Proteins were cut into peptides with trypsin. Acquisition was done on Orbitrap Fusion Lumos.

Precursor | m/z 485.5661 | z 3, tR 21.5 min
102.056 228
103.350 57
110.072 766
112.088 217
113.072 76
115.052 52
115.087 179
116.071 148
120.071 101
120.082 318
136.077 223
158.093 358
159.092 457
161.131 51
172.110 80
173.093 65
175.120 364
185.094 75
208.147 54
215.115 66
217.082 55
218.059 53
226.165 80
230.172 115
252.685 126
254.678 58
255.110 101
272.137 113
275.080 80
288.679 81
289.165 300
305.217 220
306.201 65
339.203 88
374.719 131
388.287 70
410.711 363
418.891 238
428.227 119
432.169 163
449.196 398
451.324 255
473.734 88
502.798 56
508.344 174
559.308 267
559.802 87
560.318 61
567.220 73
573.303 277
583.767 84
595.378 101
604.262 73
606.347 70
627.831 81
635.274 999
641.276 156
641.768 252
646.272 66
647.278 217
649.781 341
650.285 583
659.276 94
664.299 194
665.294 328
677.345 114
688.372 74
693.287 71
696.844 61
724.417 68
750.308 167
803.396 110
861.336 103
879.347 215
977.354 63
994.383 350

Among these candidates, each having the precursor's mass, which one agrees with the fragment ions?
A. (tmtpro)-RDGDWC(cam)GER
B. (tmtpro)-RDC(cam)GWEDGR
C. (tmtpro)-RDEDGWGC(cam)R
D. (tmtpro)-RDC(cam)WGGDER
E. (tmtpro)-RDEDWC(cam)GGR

Option E.

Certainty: 0.99
Peaks accounted for: 175.120 = y1, 289.165 = y3, 449.196 = y4, 635.274 = y5, 750.308 = y6, 879.347 = y7, 994.383 = y8, 288.679 = b2++, 410.711 = b4++, 583.767 = b6++, 158.093 = y1-NH3, 215.115 = y2-NH3, 272.137 = y3-NH3, 432.169 = y4-NH3, 861.336 = y7-H2O, 977.354 = y8-NH3, 559.308 = b2-NH3, 688.372 = b3-NH3, 803.396 = b4-NH3, 102.056 = immonium E, 112.088 = immonium R-NH3, 159.092 = immonium W, 305.217 = whole tag